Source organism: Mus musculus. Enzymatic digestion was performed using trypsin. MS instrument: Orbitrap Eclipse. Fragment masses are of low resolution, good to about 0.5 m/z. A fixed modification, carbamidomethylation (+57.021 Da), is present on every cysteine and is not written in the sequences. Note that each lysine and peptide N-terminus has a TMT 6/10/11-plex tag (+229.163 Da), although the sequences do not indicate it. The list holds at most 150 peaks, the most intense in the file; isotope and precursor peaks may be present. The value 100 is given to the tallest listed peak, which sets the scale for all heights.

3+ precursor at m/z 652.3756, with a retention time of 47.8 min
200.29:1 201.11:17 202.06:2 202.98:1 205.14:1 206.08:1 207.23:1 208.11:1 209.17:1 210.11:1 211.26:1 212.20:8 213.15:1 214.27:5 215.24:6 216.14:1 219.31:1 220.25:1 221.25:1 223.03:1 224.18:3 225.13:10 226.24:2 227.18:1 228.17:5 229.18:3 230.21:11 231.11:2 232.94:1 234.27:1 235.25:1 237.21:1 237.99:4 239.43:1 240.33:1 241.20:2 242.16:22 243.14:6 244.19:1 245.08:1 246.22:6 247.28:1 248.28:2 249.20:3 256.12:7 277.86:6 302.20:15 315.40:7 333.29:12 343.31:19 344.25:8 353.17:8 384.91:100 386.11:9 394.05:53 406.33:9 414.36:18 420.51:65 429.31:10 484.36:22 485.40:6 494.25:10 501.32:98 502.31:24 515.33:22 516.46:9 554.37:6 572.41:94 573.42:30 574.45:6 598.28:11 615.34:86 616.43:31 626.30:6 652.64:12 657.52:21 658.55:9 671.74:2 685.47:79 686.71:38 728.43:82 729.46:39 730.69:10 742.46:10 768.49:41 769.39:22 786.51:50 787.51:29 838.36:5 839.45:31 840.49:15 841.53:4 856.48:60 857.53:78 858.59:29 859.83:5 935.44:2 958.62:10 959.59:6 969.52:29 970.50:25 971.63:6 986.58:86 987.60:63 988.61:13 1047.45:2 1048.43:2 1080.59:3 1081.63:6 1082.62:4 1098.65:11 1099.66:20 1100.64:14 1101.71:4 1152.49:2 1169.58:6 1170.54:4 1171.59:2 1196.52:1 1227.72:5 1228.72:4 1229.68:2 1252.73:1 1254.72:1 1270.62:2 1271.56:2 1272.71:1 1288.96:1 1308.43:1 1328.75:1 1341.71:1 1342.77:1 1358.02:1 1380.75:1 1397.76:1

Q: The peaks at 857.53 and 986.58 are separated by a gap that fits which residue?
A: The separation is 129.05, consistent with glutamate (E) at residue mass 129.04.

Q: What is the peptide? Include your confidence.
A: LATGITAELQLNPASAR
Confidence: 99%

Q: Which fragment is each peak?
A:
501.32 → y5
572.41 → b4
615.34 → y6
986.58 → b8
728.43 → y7
685.47 → b5
857.53 → b7
987.60 → b8 isotope
856.48 → y8
786.51 → b6
768.49 → b6-H2O
729.46 → y7 isotope
616.43 → y6 isotope
839.45 → b7-H2O or y8-NH3
573.42 → b4 isotope
787.51 → b6 isotope
969.52 → y9
858.59 → b7 isotope
502.31 → y5 isotope
769.39 → b6-H2O isotope
515.33 → b3
484.36 → y5-NH3
1099.66 → b9
343.31 → b1
414.36 → b2
1100.64 → b9 isotope
333.29 → y3
598.28 → y6-NH3
1098.65 → y10
494.25 → b8++
516.46 → b3 isotope
554.37 → b4-H2O
1169.58 → y11
246.22 → y2
1227.72 → b10
228.17 → y2-H2O
1170.54 → y11 isotope
1228.72 → b10 isotope
1080.59 → y10-H2O

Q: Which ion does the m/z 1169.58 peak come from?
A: It is y11 at m/z 1169.58: the last 11 residues (AELQLNPASAR), charge 1+.